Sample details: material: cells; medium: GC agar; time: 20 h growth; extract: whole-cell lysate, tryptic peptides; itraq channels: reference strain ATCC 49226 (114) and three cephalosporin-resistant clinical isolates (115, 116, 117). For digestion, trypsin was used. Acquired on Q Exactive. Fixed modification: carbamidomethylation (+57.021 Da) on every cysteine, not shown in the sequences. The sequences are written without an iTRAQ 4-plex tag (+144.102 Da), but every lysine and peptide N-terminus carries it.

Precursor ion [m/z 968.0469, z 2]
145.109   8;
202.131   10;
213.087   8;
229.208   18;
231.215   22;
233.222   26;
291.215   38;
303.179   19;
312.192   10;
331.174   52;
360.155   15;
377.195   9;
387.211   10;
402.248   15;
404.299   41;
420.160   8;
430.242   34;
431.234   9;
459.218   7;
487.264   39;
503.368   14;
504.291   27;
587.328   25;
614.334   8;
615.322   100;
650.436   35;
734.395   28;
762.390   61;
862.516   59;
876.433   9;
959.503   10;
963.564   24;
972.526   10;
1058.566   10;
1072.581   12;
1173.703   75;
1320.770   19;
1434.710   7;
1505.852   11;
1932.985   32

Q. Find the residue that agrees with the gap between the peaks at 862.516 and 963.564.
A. Gap 101.048: threonine (T), residue mass 101.048.

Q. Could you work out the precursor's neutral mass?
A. (m/z − 1.00728) × 2 = 1934.079 Da.

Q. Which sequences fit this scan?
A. GEVGQFPITPDFVLK
Match confidence: 99%

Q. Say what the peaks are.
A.
- tag ion, 145.109
- b1, 202.131
- int PD, 213.087
- y1, 291.215
- a2, 303.179
- int PIT, 312.192
- b2, 331.174
- int PDF, 360.155
- a3, 402.248
- y2, 404.299
- b3, 430.242
- b4, 487.264
- y3, 503.368
- a5, 587.328
- b5, 615.322
- y4, 650.436
- a6, 734.395
- b6, 762.390
- y6, 862.516
- y7, 963.564
- b8, 972.526
- y9, 1173.703
- y10, 1320.770
- y12, 1505.852

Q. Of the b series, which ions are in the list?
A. b1, b2, b3, b4, b5, b6 and b8.

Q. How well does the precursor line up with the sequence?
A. Theory gives m/z 968.0451; the error is then +1.8 ppm.